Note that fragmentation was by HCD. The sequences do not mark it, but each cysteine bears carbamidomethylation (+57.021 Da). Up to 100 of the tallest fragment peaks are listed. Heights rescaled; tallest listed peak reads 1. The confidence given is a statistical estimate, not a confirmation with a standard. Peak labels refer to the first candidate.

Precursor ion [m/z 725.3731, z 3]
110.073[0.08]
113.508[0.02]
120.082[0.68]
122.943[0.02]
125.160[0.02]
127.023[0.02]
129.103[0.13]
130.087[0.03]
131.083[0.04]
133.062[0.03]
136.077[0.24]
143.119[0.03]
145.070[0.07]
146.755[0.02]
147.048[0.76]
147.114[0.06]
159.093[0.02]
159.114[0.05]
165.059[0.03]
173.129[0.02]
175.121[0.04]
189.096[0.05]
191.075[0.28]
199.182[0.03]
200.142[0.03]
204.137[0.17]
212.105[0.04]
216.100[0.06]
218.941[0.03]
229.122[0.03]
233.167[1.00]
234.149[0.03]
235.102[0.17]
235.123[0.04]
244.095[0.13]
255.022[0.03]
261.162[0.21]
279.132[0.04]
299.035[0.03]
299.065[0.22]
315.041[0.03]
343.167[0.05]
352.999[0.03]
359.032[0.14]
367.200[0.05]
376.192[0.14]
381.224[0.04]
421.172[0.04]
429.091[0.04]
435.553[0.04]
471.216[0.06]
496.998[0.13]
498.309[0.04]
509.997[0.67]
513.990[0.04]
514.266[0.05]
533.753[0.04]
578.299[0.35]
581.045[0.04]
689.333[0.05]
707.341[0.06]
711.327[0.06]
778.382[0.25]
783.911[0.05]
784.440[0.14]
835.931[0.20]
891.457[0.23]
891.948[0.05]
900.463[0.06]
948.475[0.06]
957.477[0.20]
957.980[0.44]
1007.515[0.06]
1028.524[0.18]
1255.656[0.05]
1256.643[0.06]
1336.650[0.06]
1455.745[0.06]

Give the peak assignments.
| m/z | ion |
|---|---|
| 147.11 | y1 |
| 204.14 | y2 |
| 367.20 | y3 |
| 578.30 | y5 |
| 707.34 | y6 |
| 778.38 | y7 |
| 891.46 | y8 |
| 1028.52 | y9 |
| 1255.66 | y11 |
| 835.93 | y15++ |
| 957.48 | y17++ |
| 261.16 | b2 |
| 376.19 | b3 |
| 129.10 | y1-H2O |
| 130.09 | y1-NH3 |
| 689.33 | y6-H2O |
| 783.91 | y14-NH3++ |
| 948.48 | y17-H2O++ |
| 233.17 | a2 |
| 212.11 | int PN |
| 216.10 | int QS |
| 229.12 | int ID |
| 244.10 | int DQ |
| 110.07 | H immonium |
| 120.08 | F immonium |
| 136.08 | Y immonium |
| 957.98 | y17++ 13C |

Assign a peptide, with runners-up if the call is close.
FIDQSQSLNIHIAEPNYGK
Probability correct: 99%

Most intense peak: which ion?
At m/z 233.167: a2, corresponding to the first 2 residues (FI), charge 1+, minus CO.

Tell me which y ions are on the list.
y1, y2, y3, y5, y6, y7, y8, y9, y11, y15 and y17.

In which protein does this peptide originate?
Ribonucleoside-diphosphate reductase large subunit (RRM1, P23921), residues 701 to 719.

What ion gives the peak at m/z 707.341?
m/z: 707.341 | Ion: y6 | Description: the last 6 residues (EPNYGK), charge 1+